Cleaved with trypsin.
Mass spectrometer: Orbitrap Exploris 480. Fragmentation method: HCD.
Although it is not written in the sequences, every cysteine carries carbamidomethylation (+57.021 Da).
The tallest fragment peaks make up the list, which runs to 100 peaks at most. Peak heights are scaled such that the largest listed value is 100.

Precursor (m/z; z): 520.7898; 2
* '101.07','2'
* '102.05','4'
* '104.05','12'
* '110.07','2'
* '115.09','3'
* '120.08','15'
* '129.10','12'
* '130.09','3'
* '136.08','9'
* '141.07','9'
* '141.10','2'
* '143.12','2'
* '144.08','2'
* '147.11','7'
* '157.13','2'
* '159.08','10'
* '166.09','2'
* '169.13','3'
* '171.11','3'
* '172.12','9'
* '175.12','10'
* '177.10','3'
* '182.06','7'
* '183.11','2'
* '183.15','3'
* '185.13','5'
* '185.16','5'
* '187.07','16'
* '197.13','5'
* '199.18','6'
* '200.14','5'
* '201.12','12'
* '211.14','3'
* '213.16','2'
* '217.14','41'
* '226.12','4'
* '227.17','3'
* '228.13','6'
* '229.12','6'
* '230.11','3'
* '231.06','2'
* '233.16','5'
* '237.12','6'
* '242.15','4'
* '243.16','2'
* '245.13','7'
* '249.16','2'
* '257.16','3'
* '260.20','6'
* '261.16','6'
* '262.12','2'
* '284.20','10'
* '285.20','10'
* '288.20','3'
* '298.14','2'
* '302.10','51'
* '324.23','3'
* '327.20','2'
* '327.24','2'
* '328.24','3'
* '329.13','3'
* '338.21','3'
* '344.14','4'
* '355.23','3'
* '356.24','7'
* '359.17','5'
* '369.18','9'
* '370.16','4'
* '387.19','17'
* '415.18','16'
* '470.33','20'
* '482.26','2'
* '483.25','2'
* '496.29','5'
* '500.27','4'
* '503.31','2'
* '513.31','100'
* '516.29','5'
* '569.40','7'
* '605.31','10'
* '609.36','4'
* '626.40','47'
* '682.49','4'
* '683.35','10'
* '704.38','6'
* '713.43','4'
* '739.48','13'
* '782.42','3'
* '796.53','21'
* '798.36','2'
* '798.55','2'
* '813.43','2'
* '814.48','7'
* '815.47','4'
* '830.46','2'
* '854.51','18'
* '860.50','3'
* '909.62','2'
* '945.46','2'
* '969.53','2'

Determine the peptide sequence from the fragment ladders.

A precursor at m/z 520.7898 with charge 2+ means a neutral mass of 1039.565 Da.

Series: y; read from: C-terminus; start: water plus a proton (19.018):
y1 175.12: +156.10 = R
y2 288.20: +113.08 = L/I
y4 513.31: +225.11 = possibly P + Q (order not shown)
y5 626.40: +113.09 = L/I
y6 739.48: +113.08 = L/I
y7 854.51: +115.03 = D
y8 969.53: +115.02 = D
The whole peptide (MH+) lies 71.04 above the last y ion, matching A

Starting from a proton (1.007), the b series reads from the N-terminus:
b 187.07: +186.06 = possibly W, or A + D, or E + G (order not shown)
b 302.10: +115.03 = D
b 415.18: +113.08 = L/I

These singly charged ions give only part of the sequence: ADDLL[gap 225.11]LR. L stands for leucine or isoleucine, which have the same mass.

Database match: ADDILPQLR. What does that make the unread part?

- PQ: calculated 225.111, observed 225.11
Its calculated mass is 1039.566 Da, and the precursor gives 1039.565.

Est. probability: 0.99
Fragment matches: 101.07 Imm-Q; 159.08 a2; 175.12 y1; 187.07 b2; 257.16 y4 2+; 288.20 y2; 302.10 b3; 324.23 int. ILP; 344.14 int. DDI; 387.19 a4; 415.18 b4; 496.29 y4-NH3; 513.31 y4; 626.40 y5; 739.48 y6; 854.51 y7; 969.53 y8